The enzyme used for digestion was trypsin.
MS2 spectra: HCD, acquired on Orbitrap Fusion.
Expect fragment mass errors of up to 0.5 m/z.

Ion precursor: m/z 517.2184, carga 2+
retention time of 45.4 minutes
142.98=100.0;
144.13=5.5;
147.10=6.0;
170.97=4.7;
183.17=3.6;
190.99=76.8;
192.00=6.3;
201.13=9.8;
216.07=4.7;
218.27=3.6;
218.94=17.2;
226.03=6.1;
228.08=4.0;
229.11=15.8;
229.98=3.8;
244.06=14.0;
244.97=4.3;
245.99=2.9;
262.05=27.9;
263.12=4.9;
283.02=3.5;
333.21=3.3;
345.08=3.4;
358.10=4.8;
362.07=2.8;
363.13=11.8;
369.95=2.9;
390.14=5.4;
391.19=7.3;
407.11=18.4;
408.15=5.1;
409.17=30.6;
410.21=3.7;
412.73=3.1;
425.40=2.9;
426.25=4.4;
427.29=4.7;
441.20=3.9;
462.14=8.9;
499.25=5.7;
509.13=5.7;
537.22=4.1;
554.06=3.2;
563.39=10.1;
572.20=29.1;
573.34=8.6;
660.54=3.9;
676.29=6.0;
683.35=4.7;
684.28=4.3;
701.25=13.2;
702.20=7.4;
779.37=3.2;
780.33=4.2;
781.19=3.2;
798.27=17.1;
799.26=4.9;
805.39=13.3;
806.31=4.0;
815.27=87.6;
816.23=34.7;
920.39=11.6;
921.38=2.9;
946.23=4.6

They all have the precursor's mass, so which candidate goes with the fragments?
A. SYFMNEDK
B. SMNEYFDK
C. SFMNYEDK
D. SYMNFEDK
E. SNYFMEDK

Candidate B: SMNEYFDK. Matched ions (b and y): 4 for A, 11 for B, 6 for C, 4 for D and 4 for E.

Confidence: very high, 99%
Assignments: 815.27 [y6], 190.99 [a2], 816.23 [y6 M+1], 409.17 [y3], 572.20 [y4], 262.05 [y2], 218.94 [b2], 798.27 [y6-NH3], 244.06 [y2-H2O], 701.25 [y5], 201.13 [b2-H2O], 462.14 [b4], 573.34 [y4 M+1], 702.20 [y5 M+1], 391.19 [y3-H2O], 147.10 [y1], 799.26 [y6-NH3 M+1], 410.21 [y3 M+1], 333.21 [b3]